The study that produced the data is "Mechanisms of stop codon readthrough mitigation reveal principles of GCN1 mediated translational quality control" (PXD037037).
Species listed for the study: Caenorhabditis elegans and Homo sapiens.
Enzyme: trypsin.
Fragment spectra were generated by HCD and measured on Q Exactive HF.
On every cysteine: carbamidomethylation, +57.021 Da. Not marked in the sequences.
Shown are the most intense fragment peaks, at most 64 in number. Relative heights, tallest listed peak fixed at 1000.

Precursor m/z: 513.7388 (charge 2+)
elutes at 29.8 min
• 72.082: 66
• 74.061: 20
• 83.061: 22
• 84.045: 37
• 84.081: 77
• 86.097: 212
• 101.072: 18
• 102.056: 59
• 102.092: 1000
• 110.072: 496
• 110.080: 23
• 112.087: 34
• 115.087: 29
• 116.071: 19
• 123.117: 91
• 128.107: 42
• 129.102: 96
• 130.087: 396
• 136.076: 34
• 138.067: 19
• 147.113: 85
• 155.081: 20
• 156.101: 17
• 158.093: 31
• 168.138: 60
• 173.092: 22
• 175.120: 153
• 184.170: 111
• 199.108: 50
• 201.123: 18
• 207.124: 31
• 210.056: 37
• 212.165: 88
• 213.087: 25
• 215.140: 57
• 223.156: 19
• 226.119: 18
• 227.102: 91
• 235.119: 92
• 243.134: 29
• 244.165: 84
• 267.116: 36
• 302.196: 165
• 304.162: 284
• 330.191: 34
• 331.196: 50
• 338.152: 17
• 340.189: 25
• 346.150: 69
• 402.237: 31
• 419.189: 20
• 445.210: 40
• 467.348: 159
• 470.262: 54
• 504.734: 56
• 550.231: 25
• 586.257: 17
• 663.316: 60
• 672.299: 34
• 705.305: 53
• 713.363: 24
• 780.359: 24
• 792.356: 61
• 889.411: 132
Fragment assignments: imm(E-H2O) = 84.045, imm(L/I) = 86.097, imm(E) = 102.056, imm(H) = 110.072, imm(R-NH3) = 112.087, y1-NH3 = 158.093, y1 = 175.120, a2 = 207.124, b2 = 235.119, y2 = 304.162, internal-PEI = 340.189, b3-H2O = 346.150, y3 = 419.189, y7²⁺ = 445.210, p-H2O²⁺ = 504.734, y4 = 550.231, internal-PEIMD = 586.257, y5 = 663.316, b6-H2O = 705.305, y6 = 792.356, y7 = 889.411
Candidate sequences:
1) HPEIMDER: almost certain, 99%
Modifications: none
Molecular formula: C42H67N13O15S
Theoretical neutral mass: 1025.4600 Da
Intensity explained: 37%
Protein match: NADH dehydrogenase [ubiquinone] 1 beta subcomplex subunit 10 (ndub-10, Q93831)
Residues: 172-179
Species: Caenorhabditis elegans